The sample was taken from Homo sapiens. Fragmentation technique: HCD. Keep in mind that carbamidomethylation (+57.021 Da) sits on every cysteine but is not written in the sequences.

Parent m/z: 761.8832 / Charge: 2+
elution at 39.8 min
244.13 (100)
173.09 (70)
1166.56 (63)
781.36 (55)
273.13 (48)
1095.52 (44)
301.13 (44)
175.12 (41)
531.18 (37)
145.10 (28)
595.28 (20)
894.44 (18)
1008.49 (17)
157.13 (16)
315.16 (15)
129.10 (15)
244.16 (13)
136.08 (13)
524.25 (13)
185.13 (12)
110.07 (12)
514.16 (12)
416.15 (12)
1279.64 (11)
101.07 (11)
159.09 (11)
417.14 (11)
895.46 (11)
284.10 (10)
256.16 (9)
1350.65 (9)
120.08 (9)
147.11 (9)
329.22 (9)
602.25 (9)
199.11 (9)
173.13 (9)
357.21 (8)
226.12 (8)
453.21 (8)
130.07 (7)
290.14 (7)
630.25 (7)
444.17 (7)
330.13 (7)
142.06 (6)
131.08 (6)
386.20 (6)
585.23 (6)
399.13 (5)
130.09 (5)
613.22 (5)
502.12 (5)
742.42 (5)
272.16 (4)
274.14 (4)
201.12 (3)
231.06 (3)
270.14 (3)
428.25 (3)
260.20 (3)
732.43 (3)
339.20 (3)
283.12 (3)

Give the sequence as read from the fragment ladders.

Since the precursor at m/z 761.8832 has charge 2+, its neutral mass is 1521.752 Da.

y ladder (C-terminus first), start = water + proton (19.018):
y1 175.12: +156.10 = R
y2 290.14: +115.02 = D
y3 453.21: +163.07 = Y
y4 524.25: +71.04 = A
y5 595.28: +71.03 = A
y6 781.36: +186.08 = W
y7 894.44: +113.08 = L/I
y8 1008.49: +114.05 = N
y9 1095.52: +87.03 = S
y10 1166.56: +71.04 = A
y11 1279.64: +113.08 = L/I
Intact peptide (MH+) less the final y ion: 243.12 = a gap that may be D + K, or G + W, or R + S (this step gives no order)

With a proton (1.007) as the starting point, the b ladder from the N-terminus reads:
b2 173.09: +172.08 = a gap that may be A + T (this step gives no order)
b3 244.13: +71.04 = A
b4 357.21: +113.08 = L/I
b5 428.25: +71.04 = A

Sequence with mass gaps: [172.08 Da]ALASNLWAAYDR. Any L could be I.

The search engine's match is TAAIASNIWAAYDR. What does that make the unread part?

TA weighs 172.085, for the gap of 172.08.
Total: 1521.758 Da calculated, 1521.752 Da from the precursor.

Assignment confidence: secure, 99%
What each peak is: 244.13 = b3 | 173.09 = b2 | 1166.56 = y10 | 781.36 = y6 | 1095.52 = y9 | 175.12 = y1 | 145.10 = a2 | 595.28 = y5 | 894.44 = y7 | 1008.49 = y8 | 157.13 = int AI-CO | 315.16 = int SNI | 136.08 = imm Y | 524.25 = y4 | 185.13 = int AI | 1279.64 = y11 | 159.09 = imm W | 256.16 = int AAI | 329.22 = a4 | 357.21 = b4 | 226.12 = b3-H2O | 453.21 = y3 | 290.14 = y2 | 386.20 = int IASN | 272.16 = int IAS | 428.25 = b5 | 339.20 = b4-H2O